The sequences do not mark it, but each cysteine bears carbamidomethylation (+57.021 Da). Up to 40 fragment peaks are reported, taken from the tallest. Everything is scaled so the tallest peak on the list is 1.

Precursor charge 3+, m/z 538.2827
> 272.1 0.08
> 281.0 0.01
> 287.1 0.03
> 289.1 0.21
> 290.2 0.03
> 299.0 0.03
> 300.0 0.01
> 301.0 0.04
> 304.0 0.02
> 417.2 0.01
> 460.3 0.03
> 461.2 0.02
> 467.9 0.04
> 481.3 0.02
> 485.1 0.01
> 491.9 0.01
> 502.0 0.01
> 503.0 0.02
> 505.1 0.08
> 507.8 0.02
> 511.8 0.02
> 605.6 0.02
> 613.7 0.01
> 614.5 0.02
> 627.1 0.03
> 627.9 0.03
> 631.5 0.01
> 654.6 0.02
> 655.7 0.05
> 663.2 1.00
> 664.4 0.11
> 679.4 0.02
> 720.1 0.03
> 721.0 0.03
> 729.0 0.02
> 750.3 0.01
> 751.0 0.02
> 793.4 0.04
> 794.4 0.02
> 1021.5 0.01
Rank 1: FRIDVFRFAGDNR
Confidence: firm
Molecular formula: C73H109N23O19; Calculated mass: 1611.8270 Da; Matched intensity: 63%; Backbone bonds with an ion: 4 of 12; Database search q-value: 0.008; From protein: Zona pellucida sperm-binding protein 3 (ZP3, P79762); Protein positions: 276-288; Protein's organism: Gallus gallus; Observed mass: 1611.826 Da
Annotated peaks: y2 (289.1) | y6 (679.4) | b2 (304.0) | b7(2+) (467.9) | b11(2+) (663.2) | b12(2+) (720.1) | y2-NH3 (272.1) | b2-NH3 (287.1)

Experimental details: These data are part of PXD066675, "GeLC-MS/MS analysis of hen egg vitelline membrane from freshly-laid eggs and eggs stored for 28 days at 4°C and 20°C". The sample is from Gallus gallus. Conditions of this sample: strain: Lohmann Tradition laying hens; material: egg vitelline membrane; time: 28 days storage; treatment: storage at 20 °C. The digest was prepared with trypsin. The mass spectrometer used for acquisition was LTQ Orbitrap Velos. The fragment scans are low resolution (about ±0.5 m/z).